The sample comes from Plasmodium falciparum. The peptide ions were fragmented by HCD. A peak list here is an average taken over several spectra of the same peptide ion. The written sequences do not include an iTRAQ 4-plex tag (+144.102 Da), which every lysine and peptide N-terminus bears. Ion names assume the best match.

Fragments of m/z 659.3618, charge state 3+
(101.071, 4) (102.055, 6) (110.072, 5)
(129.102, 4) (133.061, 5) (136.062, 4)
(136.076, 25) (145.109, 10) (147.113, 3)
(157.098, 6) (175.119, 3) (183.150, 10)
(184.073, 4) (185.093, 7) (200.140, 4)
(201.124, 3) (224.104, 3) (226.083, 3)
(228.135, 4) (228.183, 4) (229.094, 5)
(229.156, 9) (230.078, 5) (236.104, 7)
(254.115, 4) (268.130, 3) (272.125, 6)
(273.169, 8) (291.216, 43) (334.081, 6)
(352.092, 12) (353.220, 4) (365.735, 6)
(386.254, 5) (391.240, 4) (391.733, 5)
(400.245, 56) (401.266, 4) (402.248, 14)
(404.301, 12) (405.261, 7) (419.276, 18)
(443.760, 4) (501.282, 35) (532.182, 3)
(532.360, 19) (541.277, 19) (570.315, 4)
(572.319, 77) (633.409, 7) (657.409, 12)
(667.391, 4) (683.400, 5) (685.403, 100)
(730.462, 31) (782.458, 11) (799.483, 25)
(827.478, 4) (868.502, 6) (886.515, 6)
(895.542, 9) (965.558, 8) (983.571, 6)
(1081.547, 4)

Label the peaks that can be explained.
685.403 (b5), 572.319 (b4), 400.245 (y6-H3PO4++), 291.216 (y1), 501.282 (b3), 730.462 (y5), 799.483 (y6-H3PO4), 532.360 (y3), 541.277 (y8++), 419.276 (y2), 402.248 (y2-NH3), 352.092 (internal PSS[Phospho]), 657.409 (a5), 782.458 (b6), 145.109 (whole tag), 895.542 (b7), 273.169 (b1), 633.409 (y4), 185.093 (internal PS), 334.081 (internal PSS[Phospho]-H2O), 157.098 (internal PS-CO), 983.571 (y8-H3PO4), 365.735 (y5++), 886.515 (y7-H3PO4), 386.254 (b2), 667.391 (b5-H2O), 401.266 (y2-H2O), 1081.547 (y8), 443.760 (y7-H3PO4++), 101.071 (immonium Q)

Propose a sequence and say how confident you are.
- QLDALPIPSS[Phospho]PTLQK (confidence 0.95)